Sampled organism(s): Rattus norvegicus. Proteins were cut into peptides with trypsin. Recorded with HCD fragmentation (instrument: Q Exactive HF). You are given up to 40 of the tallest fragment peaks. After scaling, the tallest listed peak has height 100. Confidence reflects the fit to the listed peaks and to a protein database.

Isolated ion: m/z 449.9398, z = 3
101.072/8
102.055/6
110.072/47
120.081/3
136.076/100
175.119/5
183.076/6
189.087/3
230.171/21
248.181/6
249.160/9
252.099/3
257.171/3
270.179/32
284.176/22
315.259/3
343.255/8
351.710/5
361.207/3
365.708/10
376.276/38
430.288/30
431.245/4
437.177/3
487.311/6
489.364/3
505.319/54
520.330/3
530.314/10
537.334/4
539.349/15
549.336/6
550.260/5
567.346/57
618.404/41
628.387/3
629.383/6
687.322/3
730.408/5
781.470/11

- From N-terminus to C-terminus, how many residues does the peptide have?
  7 residues.

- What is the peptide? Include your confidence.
  1. (+229.16)-LSHYLEK(+229.16), 99%

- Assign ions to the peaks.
  376.276 (y1 +K(+229.16)); 505.319 (y2 +E); 618.404 (y3 +L); 781.470 (y4 +Y); 343.255 (b1 +(+229.16)-L); 430.288 (b2 +S); 567.346 (b3 +H); 284.176 (b3 2+); 730.408 (b4 +Y); 365.708 (b4 2+); 487.311 (y2-H2O); 549.336 (b3-H2O); 315.259 (a1); 539.349 (a3); 102.055 (imm E); 110.072 (imm H); 136.076 (imm Y); 230.171 (cleaved tag)

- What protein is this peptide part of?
  A-kinase anchoring protein 9 (Akap9, A0A0G2K548), residues 2698 to 2704.

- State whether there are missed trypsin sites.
  Missed sites: 0.

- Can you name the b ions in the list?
  b1, b2, b3 and b4.

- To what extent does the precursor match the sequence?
  Since the calculated m/z is 449.9394, the error works out to +0.9 ppm.